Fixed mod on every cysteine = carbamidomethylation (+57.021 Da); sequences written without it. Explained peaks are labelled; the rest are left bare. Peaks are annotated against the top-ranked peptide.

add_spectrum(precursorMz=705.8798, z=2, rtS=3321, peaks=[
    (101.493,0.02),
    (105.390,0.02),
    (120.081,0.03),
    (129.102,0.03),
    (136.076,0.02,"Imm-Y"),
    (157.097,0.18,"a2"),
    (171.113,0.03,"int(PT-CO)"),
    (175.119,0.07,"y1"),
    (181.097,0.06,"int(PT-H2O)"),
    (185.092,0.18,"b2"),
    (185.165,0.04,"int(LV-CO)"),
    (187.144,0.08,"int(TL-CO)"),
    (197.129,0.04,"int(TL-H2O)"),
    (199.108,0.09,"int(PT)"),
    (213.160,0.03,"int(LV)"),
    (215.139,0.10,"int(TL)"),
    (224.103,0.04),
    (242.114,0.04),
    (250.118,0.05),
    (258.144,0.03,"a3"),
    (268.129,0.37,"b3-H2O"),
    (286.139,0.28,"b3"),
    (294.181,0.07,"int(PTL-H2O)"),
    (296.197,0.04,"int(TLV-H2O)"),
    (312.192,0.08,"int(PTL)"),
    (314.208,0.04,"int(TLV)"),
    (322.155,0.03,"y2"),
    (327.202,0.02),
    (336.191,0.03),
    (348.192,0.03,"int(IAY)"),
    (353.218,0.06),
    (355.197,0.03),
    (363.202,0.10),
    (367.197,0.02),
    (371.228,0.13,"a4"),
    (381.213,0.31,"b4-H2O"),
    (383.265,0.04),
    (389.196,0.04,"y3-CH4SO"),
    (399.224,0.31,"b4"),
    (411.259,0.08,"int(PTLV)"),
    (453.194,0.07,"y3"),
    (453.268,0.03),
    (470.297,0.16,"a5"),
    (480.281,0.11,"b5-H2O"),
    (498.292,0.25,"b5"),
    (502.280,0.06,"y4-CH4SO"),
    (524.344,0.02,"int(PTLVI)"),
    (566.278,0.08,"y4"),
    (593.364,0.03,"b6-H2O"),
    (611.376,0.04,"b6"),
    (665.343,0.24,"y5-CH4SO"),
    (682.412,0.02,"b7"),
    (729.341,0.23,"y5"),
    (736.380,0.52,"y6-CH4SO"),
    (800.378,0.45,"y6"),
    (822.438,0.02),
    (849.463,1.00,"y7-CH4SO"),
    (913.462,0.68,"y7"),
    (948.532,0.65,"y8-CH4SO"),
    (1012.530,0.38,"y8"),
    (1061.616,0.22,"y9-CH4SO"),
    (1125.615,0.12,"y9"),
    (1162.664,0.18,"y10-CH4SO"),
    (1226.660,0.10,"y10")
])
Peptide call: SPTLVIAYLMM[Oxidation]R, good, 90%; SPTLVIAYLM[Oxidation]MR, speculative, 10%
Same sequence; the site is what is uncertain.
Calculated monoisotopic mass: 1409.7411 Da
Precursor mass error: +2.8 ppm
Bonds covered: 10 of 11
Protein match: Dual specificity protein phosphatase 3 (DUSP3, P51452)
Position in protein: 131-142
Precursor neutral mass: 1409.745 Da
Order taken from the database: S1-P2

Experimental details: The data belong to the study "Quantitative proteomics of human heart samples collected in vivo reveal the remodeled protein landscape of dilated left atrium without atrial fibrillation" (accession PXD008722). This sample is of Homo sapiens origin. The sample: material: right atrium biopsy; clinical group: mitral valve regurgitation; fraction: 7. The protease here was trypsin. Recorded with HCD fragmentation (instrument: Q Exactive).